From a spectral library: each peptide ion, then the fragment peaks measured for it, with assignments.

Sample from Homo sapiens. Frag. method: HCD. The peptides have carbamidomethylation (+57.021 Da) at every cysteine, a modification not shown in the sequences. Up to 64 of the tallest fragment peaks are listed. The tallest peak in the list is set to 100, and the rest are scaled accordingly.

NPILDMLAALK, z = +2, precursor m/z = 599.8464
#1 84.045:4%
#2 84.081:5% imm K-17
#3 86.097:100% imm L/I
#4 87.056:8% a(1)
#5 101.071:9%
#6 104.107:4%
#7 120.081:6%
#8 129.102:11% y(1)-18
#9 130.086:10% y(1)-17
#10 136.076:4%
#11 147.113:32% y(1)
#12 175.119:8%
#13 183.149:26% int PI-28
#14 184.108:15% a(2)
#15 195.077:14% b(2)-17
#16 197.128:4%
#17 199.181:8%
#18 201.124:10%
#19 211.143:17% int PI
#20 212.103:20% b(2)
#21 226.119:3%
#22 242.150:4%
#23 260.197:16% y(2)
#24 266.150:14%
#25 280.166:4%
#26 291.134:16%
#27 294.146:9%
#28 306.217:5%
#29 307.177:14% b(3)-18
#30 308.160:38% b(3)-17
#31 312.155:17%
#32 325.186:39% b(3)
#33 331.234:17% y(3)
#34 334.211:20%
#35 339.201:4%
#36 348.198:4%
#37 360.158:8% int LDM
#38 371.137:7%
#39 383.253:9%
#40 402.270:17% y(4)
#41 431.196:5% int DMLA
#42 438.272:4% b(4)
#43 440.017:4%
#44 477.234:11%
#45 487.320:4%
#46 500.273:3%
#47 502.233:16%
#48 515.354:9% y(5)
#49 542.827:14% y(10)^2+
#50 582.821:21%
#51 615.315:11%
#52 646.396:32% y(6)
#53 695.384:9%
#54 696.389:13%
#55 697.439:19%
#56 698.439:20%
#57 756.498:15%
#58 761.422:53% y(7)
#59 829.485:8%
#60 874.507:77% y(8)
#61 987.600:19% y(9)
#62 988.584:8%
#63 1057.116:3%
#64 1057.603:9%
Confidence: secure, 99%

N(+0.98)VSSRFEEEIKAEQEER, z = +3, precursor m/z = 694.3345
#1 101.072:3% imm Q
#2 102.056:8% imm E
#3 120.082:3% imm F
#4 129.103:100%
#5 130.087:5%
#6 136.077:2%
#7 144.078:3%
#8 147.114:11%
#9 155.119:2%
#10 172.073:8%
#11 175.120:18% y(1)
#12 187.109:42% a(2)
#13 215.104:14% b(2)
#14 228.136:2%
#15 242.188:5% int IK
#16 243.111:2%
#17 246.183:11%
#18 258.111:2% int EQ
#19 259.094:2% int EE
#20 269.090:5%
#21 286.117:10%
#22 290.148:2%
#23 302.137:2% b(3)
#24 304.164:28% y(2)
#25 357.217:2%
#26 375.227:2%
#27 399.202:4%
#28 433.208:5% y(3)
#29 445.762:5%
#30 468.249:2%
#31 501.768:3% y(8)^2+
#32 503.286:2%
#33 561.268:18% y(4)
#34 581.333:3%
#35 586.290:2%
#36 614.322:2%
#37 616.371:4%
#38 663.855:2%
#39 666.425:2%
#40 685.858:2%
#41 690.312:28% y(5)
#42 731.397:6%
#43 736.331:2%
#44 761.349:91% y(6)
#45 771.373:3%
#46 821.386:8% b(7)
#47 859.496:7%
#48 865.376:5%
#49 889.446:32% y(7)
#50 933.954:3% y(15)^2+
#51 950.429:14% b(8)
#52 988.540:9%
#53 1002.532:4% y(8)
#54 1051.476:3% a(9)
#55 1077.532:2%
#56 1079.472:54% b(9)
#57 1101.622:2%
#58 1110.534:2%
#59 1141.560:2%
#60 1164.563:7% a(10)
#61 1192.558:35% b(10)
#62 1209.582:2%
#63 1215.664:2%
#64 1216.671:2%
Confidence: secure, 99%

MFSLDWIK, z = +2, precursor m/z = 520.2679
#1 72.081:8%
#2 74.061:1%
#3 84.045:5%
#4 84.082:6% imm K-17
#5 86.097:42% imm L/I
#6 89.060:6%
#7 102.055:5%
#8 104.053:87% imm M
#9 106.049:2%
#10 110.072:3%
#11 120.081:38% imm F
#12 129.102:6% y(1)-18
#13 130.065:7%
#14 130.087:10% y(1)-17
#15 132.081:8%
#16 133.086:7%
#17 136.076:2%
#18 144.081:38%
#19 147.113:17% y(1)
#20 159.091:17% imm W
#21 170.060:5%
#22 171.092:6%
#23 173.129:7% int SL-28
#24 182.060:3%
#25 199.087:2%
#26 201.124:6% int SL
#27 206.100:35%
#28 235.107:3% int FS
#29 245.421:1%
#30 251.121:100% a(2)
#31 260.196:8% y(2)
#32 272.175:3%
#33 274.119:2% int DW-28
#34 279.117:17% b(2)
#35 280.318:1%
#36 285.311:2%
#37 302.114:10% int DW
#38 303.111:1%
#39 316.151:8% int SLD
#40 348.136:2% b(3)-18
#41 367.160:2%
#42 415.195:2% int LDW
#43 446.276:9% y(3)
#44 463.220:2% int FSLD
#45 468.128:2%
#46 474.234:8%
#47 484.221:5%
#48 500.290:1%
#49 502.231:13% int SLDW
#50 514.362:2%
#51 549.187:2%
#52 561.296:6% y(4)
#53 615.302:2%
#54 635.006:2%
#55 654.323:5%
#56 674.384:9% y(5)
#57 761.418:46% y(6)
#58 908.488:14% y(7)
Confidence: secure, 99%

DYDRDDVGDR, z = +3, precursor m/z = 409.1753
#1 85.040:8%
#2 86.097:2%
#3 88.040:18% a(1)
#4 107.049:6%
#5 112.087:6% imm R-17
#6 115.087:3%
#7 116.071:4%
#8 119.049:2%
#9 127.050:2%
#10 135.068:3%
#11 136.076:35% imm Y
#12 146.060:5%
#13 158.056:2%
#14 158.092:8% y(1)-17
#15 175.119:49% y(1)
#16 188.070:6%
#17 191.081:7%
#18 206.081:7%
#19 216.066:2%
#20 233.092:8%
#21 234.076:3%
#22 251.102:100% a(2)
#23 255.109:5%
#24 268.140:5%
#25 272.135:3% y(2)-18
#26 273.119:3% y(2)-17
#27 279.097:5% b(2)
#28 290.146:8% y(2)
#29 312.130:2%
#30 315.177:2%
#31 330.141:5% y(3)-17
#32 333.129:2% b(5)^2+
#33 347.167:75% y(3)
#34 368.666:2%
#35 370.134:2%
#36 373.124:2%
#37 387.161:10% int DRD
#38 416.699:26% y(7)^2+
#39 419.707:2%
#40 426.178:2%
#41 430.203:3%
#42 446.235:22% y(4)
#43 465.206:6% y(8)-18^2+
#44 465.704:8% y(8)-17^2+
#45 474.213:97% y(8)^2+
#46 485.164:3%
#47 502.190:22% int DRDD
#48 542.717:2%
#49 550.231:2% b(4)
#50 555.745:14% y(9)^2+
#51 560.736:2%
#52 561.263:6% y(5)
#53 573.263:2%
#54 648.232:2%
#55 658.276:4% y(6)-18
#56 665.252:7% b(5)
#57 676.288:5% y(6)
#58 703.231:3%
#59 708.292:2%
#60 720.256:5%
#61 745.241:4%
#62 762.266:5% b(6)-18
#63 773.305:8%
#64 780.278:23% b(6)
Confidence: secure, 99%